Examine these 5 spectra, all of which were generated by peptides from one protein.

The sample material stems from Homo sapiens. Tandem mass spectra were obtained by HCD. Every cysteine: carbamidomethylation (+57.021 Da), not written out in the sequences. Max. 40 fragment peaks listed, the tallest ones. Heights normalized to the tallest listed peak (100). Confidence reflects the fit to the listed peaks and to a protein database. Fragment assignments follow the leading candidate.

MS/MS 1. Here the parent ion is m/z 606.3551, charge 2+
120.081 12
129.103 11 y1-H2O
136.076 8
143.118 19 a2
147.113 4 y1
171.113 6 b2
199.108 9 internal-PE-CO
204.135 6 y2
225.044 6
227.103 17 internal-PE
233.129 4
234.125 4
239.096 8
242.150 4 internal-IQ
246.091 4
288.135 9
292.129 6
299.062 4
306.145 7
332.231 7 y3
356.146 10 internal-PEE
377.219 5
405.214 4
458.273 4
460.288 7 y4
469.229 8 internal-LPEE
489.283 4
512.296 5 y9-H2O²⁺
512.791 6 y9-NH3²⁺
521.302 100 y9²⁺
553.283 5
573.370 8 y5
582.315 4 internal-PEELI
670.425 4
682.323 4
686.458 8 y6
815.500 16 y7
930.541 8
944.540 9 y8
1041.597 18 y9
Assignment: GLPEELIQKGK - 99%

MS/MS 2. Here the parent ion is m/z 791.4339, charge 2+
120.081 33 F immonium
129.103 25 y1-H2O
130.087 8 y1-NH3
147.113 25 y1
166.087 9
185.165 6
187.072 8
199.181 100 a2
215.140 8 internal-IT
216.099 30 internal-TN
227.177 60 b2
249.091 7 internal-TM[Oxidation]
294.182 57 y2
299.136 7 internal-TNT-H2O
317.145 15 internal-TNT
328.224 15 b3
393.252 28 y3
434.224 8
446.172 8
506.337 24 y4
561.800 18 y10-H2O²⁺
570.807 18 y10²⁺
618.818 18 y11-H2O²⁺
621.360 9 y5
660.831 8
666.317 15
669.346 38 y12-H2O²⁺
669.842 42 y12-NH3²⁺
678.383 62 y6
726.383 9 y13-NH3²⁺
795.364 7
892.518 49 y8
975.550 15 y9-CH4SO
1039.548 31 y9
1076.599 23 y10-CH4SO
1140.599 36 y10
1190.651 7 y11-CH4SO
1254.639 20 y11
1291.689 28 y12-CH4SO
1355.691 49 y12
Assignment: IITNTM[Oxidation]TLGDIVFK - 99%

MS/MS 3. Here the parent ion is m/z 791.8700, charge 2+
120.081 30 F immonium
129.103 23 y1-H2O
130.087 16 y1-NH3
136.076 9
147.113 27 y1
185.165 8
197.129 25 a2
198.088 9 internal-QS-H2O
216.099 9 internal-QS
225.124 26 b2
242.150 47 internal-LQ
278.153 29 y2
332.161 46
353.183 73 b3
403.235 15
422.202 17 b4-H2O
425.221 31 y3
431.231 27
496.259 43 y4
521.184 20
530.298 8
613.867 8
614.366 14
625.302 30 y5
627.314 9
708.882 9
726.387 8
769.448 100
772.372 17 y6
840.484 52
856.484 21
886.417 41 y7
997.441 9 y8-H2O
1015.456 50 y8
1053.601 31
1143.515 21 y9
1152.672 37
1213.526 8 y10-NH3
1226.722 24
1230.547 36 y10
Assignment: [Gln->pyro-Glu]-QLQSQENFEAFMK - 99%

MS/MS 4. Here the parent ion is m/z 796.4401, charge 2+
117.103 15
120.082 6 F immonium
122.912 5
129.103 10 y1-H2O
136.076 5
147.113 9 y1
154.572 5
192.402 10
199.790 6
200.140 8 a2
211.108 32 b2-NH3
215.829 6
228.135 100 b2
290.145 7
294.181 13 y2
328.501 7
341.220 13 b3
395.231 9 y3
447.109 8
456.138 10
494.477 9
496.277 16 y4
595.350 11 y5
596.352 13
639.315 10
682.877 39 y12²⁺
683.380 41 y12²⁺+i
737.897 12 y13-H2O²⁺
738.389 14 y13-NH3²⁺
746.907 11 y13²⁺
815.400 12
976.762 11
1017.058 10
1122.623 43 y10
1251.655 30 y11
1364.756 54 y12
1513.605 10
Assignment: VQLEGDNKLVTTFK - 99%

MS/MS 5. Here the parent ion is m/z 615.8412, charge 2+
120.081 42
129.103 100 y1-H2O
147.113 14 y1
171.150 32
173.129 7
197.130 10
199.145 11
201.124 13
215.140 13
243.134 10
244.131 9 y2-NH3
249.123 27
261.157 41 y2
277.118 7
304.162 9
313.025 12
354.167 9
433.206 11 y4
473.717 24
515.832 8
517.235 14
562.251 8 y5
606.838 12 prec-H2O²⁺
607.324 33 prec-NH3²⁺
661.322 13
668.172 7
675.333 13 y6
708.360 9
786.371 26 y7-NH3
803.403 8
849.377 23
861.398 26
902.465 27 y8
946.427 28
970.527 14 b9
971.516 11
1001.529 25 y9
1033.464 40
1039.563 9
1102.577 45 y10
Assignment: KTVVQLEGDNK - 99%

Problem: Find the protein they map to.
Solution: Fatty acid-binding protein, liver (FABP1, P07148).

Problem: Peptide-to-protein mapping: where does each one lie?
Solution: QLQSQENFEAFMK (8-20), GLPEELIQKGK (23-33), KTVVQLEGDNK (80-90), VQLEGDNKLVTTFK (83-96), IITNTMTLGDIVFK (108-121).

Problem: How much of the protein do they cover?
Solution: Coverage 43% (55/127 residues).